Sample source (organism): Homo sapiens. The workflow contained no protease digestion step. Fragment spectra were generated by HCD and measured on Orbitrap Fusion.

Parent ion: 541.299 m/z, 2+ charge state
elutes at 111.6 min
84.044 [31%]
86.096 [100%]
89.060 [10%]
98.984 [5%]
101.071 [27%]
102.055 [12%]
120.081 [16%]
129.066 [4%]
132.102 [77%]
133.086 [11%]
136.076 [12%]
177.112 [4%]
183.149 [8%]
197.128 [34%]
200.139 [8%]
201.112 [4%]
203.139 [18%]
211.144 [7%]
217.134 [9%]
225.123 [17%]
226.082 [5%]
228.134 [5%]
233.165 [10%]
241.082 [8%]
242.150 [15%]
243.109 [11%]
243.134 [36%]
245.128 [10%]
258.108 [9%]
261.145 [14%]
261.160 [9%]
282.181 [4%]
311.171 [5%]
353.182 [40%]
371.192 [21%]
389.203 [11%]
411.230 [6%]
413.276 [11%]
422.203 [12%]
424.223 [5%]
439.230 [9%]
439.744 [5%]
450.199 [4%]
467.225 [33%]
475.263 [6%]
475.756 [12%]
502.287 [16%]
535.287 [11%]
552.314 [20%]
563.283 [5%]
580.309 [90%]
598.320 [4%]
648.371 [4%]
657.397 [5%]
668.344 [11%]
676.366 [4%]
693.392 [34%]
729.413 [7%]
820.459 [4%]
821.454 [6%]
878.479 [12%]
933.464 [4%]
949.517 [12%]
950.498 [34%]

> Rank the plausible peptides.
- (pyro)-QLQNIIQEL (confidence 99%)

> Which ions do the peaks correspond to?
m/z 84.044: a1
m/z 86.096: Imm-L/I
m/z 101.071: Imm-Q
m/z 102.055: Imm-E
m/z 132.102: y1
m/z 197.128: a2
m/z 200.139: internal-NI-28
m/z 225.123: b2
m/z 228.134: internal-NI
m/z 242.150: internal-LQ
m/z 243.109: internal-QN
m/z 243.134: y2-18
m/z 258.108: internal-QE
m/z 261.145: y2
m/z 353.182: b3
m/z 371.192: y3-18
m/z 389.203: y3
m/z 439.230: a4
m/z 450.199: b4-17
m/z 467.225: b4
m/z 502.287: y4
m/z 552.314: a5
m/z 563.283: b5-17
m/z 580.309: b5
m/z 676.366: b6-17
m/z 693.392: b6
m/z 729.413: y6
m/z 821.454: b7
m/z 933.464: b8-17
m/z 950.498: b8
Likely also present: FLYPFPLAL (2+, m/z 540.81): y2 203.139, b2 261.160, y4 413.276, b3 424.223, y6 657.397, b5 668.344, y7 820.459, b7 878.479, b8 949.517